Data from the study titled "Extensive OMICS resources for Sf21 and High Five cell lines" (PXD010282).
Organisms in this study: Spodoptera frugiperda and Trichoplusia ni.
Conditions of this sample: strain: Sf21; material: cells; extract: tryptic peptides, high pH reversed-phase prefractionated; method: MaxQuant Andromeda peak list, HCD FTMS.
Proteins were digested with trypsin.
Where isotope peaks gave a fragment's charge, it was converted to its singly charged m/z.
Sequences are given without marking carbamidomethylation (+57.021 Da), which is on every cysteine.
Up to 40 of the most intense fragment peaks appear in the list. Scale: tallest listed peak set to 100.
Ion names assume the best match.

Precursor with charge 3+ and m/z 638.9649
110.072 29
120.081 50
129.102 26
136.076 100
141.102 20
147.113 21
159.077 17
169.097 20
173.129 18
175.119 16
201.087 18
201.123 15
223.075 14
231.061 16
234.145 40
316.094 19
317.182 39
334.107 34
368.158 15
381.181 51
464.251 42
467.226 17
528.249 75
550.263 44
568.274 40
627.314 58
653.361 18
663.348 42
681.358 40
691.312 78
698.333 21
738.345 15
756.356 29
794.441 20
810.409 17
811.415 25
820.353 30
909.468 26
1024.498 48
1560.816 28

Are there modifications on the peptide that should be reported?
Yes. Modification list: oxidation on M14.

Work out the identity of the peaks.
| m/z | ion |
|---|---|
| 147.11 | y1 |
| 234.15 | y2 |
| 381.18 | y3 |
| 528.25 | y4 |
| 691.31 | y5 |
| 820.35 | y6 |
| 201.12 | b2 |
| 467.23 | b4 |
| 568.27 | b5 |
| 681.36 | b6 |
| 794.44 | b7 |
| 909.47 | b8 |
| 1024.50 | b9 |
| 129.10 | y1-H2O |
| 317.18 | y3-CH4SO |
| 464.25 | y4-CH4SO |
| 627.31 | y5-CH4SO |
| 756.36 | y6-CH4SO |
| 550.26 | b5-H2O |
| 663.35 | b6-H2O |
| 173.13 | a2 |
| 653.36 | a6 |
| 201.09 | internal AE |
| 231.06 | internal DD |
| 368.16 | internal TEH |
| 110.07 | H immonium |
| 120.08 | F immonium |
| 136.08 | Y immonium |

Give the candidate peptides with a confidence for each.
VTEHTILDDAEYFM[+15.9949]SK
Estimated confidence: 99%
Next best: none

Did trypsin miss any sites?
No missed sites.

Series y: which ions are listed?
y1, y2, y3, y4, y5 and y6.

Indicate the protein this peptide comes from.
glycerol kinase (LOC118276660, A0A9R0F1L3, Spodoptera frugiperda), residues 635 to 650; it is shared, with other genes numbering 1.